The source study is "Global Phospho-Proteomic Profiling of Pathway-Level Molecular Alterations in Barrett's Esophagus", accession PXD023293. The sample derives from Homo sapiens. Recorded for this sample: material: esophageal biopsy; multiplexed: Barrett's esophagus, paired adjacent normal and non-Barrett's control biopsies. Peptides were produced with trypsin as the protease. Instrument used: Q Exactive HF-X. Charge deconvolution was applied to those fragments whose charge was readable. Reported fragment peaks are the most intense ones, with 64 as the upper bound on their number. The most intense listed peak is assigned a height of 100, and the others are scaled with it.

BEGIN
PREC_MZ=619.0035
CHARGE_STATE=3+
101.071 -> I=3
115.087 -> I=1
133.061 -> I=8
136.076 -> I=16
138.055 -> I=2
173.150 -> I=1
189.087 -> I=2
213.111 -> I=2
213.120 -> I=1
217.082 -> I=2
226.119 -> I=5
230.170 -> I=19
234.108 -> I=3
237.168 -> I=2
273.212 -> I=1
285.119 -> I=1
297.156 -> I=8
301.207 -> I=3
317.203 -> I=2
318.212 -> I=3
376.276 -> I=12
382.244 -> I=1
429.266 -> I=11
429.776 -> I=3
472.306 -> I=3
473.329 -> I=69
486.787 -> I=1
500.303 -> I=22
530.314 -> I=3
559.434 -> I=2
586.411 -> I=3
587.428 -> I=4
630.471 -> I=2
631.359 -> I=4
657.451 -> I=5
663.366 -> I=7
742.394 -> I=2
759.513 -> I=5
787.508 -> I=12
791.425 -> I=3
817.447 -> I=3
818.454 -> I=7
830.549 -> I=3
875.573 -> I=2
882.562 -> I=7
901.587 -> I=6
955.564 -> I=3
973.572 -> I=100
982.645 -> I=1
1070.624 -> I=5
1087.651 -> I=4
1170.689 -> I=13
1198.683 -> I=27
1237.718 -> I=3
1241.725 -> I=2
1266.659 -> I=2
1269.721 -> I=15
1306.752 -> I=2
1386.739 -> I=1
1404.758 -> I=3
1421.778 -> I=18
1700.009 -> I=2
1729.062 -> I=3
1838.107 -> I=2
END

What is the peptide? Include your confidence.
[+229.1629]-AQAYQTGK[+229.1629]DISTN
Certainty: firm, 99%
Lower-ranked matches: none

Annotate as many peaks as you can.
imm(Q) 101.071, y1 133.061, imm(Y) 136.076, y2-NH3 217.082, whole tag 230.170, y2 234.108, a1 273.212, b1 301.207, b2 429.266, a3 472.306, b3 500.303, GK[+229.1629]D internal 530.314, TGK[+229.1629]D internal 631.359, b4 663.366, b5 791.425, b8 1306.752, b9-NH3 1404.758, b9 1421.778

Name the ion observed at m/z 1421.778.
You are looking at b9 at m/z 1421.778, which corresponds to the first 9 residues (AQAYQTGKD), charge 1+.

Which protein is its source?
Endoplasmin (HSP90B1, P14625), residues 664 to 676.

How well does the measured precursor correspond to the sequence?
The calculated m/z comes out at 619.0036, for an error of -0.1 ppm.

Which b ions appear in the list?
b1, b2, b3, b4, b5, b8 and b9.